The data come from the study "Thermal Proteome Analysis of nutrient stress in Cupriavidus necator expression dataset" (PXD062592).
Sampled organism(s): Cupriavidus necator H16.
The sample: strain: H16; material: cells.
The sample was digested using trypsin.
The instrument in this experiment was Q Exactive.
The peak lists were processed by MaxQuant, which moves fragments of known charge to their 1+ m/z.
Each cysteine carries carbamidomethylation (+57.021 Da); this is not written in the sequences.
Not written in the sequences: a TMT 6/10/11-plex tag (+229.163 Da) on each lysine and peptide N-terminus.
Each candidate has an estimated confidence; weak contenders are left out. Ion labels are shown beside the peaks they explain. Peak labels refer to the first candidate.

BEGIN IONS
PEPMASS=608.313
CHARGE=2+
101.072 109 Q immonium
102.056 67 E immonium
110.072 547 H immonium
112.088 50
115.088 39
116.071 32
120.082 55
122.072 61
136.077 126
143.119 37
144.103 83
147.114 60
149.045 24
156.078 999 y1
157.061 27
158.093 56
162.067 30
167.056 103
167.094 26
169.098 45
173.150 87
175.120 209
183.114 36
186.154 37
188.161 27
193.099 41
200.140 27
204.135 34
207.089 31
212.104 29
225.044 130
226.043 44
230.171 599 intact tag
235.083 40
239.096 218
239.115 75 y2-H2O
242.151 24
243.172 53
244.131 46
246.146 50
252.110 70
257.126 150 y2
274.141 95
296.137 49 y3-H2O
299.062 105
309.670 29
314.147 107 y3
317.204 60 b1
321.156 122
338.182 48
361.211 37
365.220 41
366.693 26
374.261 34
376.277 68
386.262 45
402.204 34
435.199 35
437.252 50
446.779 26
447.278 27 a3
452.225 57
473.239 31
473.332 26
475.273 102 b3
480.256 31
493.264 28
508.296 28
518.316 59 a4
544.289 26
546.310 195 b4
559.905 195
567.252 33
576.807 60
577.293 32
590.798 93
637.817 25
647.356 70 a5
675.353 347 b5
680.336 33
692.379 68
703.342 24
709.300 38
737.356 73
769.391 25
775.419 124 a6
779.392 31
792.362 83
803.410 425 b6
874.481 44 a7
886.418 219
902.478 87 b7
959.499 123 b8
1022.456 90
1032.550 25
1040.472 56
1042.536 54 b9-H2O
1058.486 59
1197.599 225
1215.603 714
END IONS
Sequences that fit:
  SGTAEQVGTH [0.99]
Chemical formula: C47[13C]4H83N14[15N]O19 | Calculated monoisotopic mass: 1214.6094 Da | Bonds covered: 8 of 9 | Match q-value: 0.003 | Precursor neutral mass: 1214.611 Da